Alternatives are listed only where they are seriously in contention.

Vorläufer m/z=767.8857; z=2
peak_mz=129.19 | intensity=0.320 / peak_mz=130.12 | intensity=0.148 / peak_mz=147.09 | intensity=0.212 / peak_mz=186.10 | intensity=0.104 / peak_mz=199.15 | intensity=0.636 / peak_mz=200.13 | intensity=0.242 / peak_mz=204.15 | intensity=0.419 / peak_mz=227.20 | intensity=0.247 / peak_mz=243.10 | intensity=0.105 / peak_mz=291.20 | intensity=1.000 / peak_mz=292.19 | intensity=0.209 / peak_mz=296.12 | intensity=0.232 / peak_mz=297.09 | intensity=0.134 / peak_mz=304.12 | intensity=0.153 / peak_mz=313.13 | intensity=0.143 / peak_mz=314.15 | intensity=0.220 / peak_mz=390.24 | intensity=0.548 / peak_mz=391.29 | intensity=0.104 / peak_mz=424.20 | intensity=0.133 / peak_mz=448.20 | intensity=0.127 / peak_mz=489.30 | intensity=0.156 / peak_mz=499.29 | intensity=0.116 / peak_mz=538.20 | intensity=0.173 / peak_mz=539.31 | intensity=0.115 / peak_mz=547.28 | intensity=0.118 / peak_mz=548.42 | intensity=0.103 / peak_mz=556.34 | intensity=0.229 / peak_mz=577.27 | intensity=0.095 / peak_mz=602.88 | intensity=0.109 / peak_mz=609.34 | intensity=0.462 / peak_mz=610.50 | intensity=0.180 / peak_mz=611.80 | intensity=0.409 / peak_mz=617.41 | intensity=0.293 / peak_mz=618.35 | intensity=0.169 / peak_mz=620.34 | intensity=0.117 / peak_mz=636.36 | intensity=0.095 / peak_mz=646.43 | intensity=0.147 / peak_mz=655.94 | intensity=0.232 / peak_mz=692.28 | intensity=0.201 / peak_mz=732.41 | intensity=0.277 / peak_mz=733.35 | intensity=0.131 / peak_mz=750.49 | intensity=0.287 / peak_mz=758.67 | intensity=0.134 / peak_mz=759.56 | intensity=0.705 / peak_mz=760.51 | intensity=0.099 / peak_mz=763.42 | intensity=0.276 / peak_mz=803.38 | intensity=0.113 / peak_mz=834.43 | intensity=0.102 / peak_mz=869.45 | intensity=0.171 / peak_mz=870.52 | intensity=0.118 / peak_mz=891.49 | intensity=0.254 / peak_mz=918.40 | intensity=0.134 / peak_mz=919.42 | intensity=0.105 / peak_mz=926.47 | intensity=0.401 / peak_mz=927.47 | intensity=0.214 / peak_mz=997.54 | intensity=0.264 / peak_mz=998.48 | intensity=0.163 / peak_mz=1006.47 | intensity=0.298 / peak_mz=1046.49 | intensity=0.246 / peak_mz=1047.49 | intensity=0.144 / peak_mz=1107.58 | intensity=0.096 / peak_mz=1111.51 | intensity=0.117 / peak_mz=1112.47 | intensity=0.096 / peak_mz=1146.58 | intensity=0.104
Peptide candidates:
  [-17.0265]-QIAQNAGHDGAVVSGK 99%
Chemical formula: C64H103N21O23 | Monoisotopic mass: 1533.7536 Da | Mass error: +2.1 ppm | Explained intensity: 54% | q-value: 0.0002 | Source protein: Chaperonin GroEL (groL, A0ABU5LUD5) | Neutral mass: 1533.757 Da | Order taken from the database: Q1-I2, G10-A11
Identified fragments: 129.19 is y1-18; 147.09 is y1; 186.10 is y2-18; 204.15 is y2; 291.20 is y3; 296.12 is b3; 390.24 is y4; 391.29 is y4 isotope; 424.20 is b4; 489.30 is y5; 499.29 is y11^2+; 538.20 is b5; 556.34 is y12^2+; 609.34 is b6; 610.50 is b6 isotope; 617.41 is y7; 620.34 is y13^2+; 655.94 is y14^2+; 732.41 is y8; 733.35 is y8 isotope; 803.38 is b8; 869.45 is y9; 870.52 is y9 isotope; 918.40 is b9; 926.47 is y10; 927.47 is y10 isotope; 997.54 is y11; 998.48 is y11 isotope; 1046.49 is b11; 1047.49 is b11 isotope; 1111.51 is y12; 1112.47 is y12 isotope

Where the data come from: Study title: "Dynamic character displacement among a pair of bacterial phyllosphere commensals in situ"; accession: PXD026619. Species in the dataset: Rhizobium sp. Leaf68 and Sphingomonas sp. Leaf257. The sample was digested using trypsin. Run on Orbitrap Fusion, fragmented with HCD. Fragments were measured at unit resolution, so match them within 0.5 m/z.